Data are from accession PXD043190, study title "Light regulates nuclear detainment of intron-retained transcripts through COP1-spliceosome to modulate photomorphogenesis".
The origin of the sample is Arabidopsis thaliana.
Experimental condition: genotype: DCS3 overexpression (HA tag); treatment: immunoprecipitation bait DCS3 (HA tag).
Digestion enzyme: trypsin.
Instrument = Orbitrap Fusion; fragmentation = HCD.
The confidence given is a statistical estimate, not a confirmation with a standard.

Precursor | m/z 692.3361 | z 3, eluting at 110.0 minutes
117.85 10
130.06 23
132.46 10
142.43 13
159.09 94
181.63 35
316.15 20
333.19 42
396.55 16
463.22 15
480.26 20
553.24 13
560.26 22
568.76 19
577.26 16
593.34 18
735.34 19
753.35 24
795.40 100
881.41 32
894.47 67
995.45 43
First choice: GTQEHSIQNWVSDLFWK
Estimated probability: 0.99
Other possibilities: none in contention
Modified residues: none
Theoretical neutral mass: 2073.9908 Da
Explained intensity: 76%
Bond coverage: 9 of 16
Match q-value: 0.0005
Observed mass: 2073.986 Da
Stretches of unproven order: G1-H5, S6-I7, S12-D13, W16-K17
Fragment assignments: 333.19 y(2); 480.26 y(3); 593.34 y(4); 795.40 y(6); 894.47 y(7); 553.24 b(5); 753.35 b(7); 881.41 b(8); 995.45 b(9); 735.34 b(7)-H2O; 316.15 SDL internal; 463.22 SDLF internal; 159.09 imm. W